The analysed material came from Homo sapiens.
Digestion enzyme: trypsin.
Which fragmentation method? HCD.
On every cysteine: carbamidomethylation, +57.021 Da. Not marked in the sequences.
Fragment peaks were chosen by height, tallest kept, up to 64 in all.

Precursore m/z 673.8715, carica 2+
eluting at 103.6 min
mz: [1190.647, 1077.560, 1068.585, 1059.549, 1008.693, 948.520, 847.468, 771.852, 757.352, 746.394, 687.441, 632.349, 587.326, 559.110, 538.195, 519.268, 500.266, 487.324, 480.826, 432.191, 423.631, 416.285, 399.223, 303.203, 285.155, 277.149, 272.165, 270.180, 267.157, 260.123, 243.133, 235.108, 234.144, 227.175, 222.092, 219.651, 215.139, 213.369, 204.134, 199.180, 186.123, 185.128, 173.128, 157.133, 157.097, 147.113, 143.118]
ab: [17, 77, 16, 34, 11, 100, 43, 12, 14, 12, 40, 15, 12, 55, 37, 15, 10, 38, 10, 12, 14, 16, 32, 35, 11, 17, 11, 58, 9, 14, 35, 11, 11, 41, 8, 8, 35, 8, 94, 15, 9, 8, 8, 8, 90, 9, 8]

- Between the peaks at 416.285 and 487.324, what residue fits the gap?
  The separation is 71.039, consistent with alanine (A) at residue mass 71.037.

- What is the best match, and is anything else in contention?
  (carb)-LLETCSIALVGK
Confidence in the match: almost certain, 99%

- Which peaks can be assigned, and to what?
  147.11 [y1], 157.10 [b1], 157.13 [internal IA-CO], 185.13 [internal IA], 186.12 [y2-H2O], 204.13 [y2], 215.14 [internal LE-CO], 243.13 [internal LE], 270.18 [b2], 303.20 [y3], 399.22 [b3], 416.29 [y4], 432.19 [internal CSIA], 487.32 [y5], 500.27 [b4], 687.44 [y7], 847.47 [y8], 948.52 [y9], 1059.55 [y10-H2O], 1077.56 [y10], 1190.65 [y11]

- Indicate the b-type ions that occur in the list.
  b1, b2, b3 and b4.

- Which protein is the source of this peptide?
  CTP synthase 1 (CTPS1, P17812), residues 295 to 306.

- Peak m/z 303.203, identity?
  You are looking at y3 at m/z 303.203, which corresponds to the last 3 residues (VGK), charge 1+.

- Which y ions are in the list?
  y1, y2, y3, y4, y5, y7, y8, y9, y10 and y11.